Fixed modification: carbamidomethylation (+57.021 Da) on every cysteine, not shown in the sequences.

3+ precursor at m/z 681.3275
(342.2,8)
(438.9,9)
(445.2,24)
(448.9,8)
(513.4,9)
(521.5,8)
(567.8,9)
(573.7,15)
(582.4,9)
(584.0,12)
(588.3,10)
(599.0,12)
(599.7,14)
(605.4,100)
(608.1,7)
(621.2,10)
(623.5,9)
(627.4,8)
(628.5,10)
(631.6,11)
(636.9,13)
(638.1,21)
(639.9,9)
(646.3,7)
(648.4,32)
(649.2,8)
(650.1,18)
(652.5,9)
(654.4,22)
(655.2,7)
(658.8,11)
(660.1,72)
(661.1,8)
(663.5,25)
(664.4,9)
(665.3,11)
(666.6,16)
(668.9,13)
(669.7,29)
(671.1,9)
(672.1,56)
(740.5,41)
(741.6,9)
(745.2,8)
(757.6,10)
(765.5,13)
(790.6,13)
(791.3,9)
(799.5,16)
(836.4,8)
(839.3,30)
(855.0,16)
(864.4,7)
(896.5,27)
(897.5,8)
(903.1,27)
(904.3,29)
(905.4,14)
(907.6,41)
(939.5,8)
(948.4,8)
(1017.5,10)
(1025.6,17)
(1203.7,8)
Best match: VEHYDM[Oxidation]IIEGVGTHPNSK (prob. 0.99)
Modifications: oxidation on M6 | Formula: C88H136N24O30S | Calculated monoisotopic mass: 2040.9575 Da | Backbone bonds with an ion: 11 of 17 | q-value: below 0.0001 | Taxon: Staphylococcus aureus
Marked peaks: {"y4+": 445.2, "y9++": 448.9, "y10++": 513.4, "b9++": 573.7, "y5+": 582.4, "y16+++": 605.4, "y17+++": 648.4, "y6-H2O+": 665.3, "y7+": 740.5, "y7+ isotope": 741.6, "y14++": 757.6, "b14-H2O++": 790.6, "b14++": 799.5, "y15++ or y8+": 839.3, "y9+": 896.5, "y9+ isotope": 897.5, "b7+": 904.3, "b7+ isotope": 905.4, "y16++": 907.6, "b17-H2O++": 939.5, "b17++": 948.4, "b8+": 1017.5, "y10+": 1025.6, "b10+": 1203.7}

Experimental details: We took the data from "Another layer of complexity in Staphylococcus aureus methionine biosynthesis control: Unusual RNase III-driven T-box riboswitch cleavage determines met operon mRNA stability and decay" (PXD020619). Sample origin: Staphylococcus aureus subsp. aureus str. Newman. Experimental condition: strain: Newman; material: cells; medium: chemically defined medium without methionine; treatment: methionine addition after methionine deprivation; dose: 10 mM methionine; time: 60 min after methionine addition; method: Orbitrap Elite, label-free. Proteins were cut into peptides with trypsin. Peptide fragmentation: CID. Low-resolution MS/MS; allow 0.5 m/z on fragment masses.